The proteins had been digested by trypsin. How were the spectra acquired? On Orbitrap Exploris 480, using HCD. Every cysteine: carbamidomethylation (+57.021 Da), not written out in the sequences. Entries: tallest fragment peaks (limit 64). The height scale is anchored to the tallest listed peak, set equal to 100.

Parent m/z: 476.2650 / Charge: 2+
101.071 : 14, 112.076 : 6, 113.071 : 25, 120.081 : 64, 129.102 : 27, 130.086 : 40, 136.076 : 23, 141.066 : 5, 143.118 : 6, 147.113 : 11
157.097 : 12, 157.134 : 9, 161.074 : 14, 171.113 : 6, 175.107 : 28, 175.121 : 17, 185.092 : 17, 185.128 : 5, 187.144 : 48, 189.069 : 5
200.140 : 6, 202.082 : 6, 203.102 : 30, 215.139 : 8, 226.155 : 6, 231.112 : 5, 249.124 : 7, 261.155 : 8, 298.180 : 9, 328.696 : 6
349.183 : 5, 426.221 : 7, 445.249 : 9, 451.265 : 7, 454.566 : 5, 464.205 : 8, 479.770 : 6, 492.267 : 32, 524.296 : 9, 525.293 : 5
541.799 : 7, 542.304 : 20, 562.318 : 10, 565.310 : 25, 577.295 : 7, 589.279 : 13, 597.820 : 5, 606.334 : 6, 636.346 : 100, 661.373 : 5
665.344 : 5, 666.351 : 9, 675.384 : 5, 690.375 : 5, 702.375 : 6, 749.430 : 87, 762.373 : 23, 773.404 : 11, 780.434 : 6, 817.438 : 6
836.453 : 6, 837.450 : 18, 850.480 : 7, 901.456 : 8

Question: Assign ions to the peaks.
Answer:
imm Y	136.08
a2	175.11
y1	175.12
b2-H2O	185.09
b2	203.10
b3-H2O	298.18
y3	451.27
y4	565.31
y5	636.35
y6	749.43
y7	850.48

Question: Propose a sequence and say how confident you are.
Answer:
1) TTIANYLR	0.99

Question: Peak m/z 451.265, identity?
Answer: m/z 451.265: y3, the last 3 residues (YLR), charge 1+.

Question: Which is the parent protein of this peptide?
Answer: Chromosome partitioning protein parB (BT_4001, Q8A0M0, Bacteroides thetaiotaomicron), residues 158 to 165 (other genes whose proteins hold it: 7).

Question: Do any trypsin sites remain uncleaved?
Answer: The peptide contains none.

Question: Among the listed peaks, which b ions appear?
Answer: b2.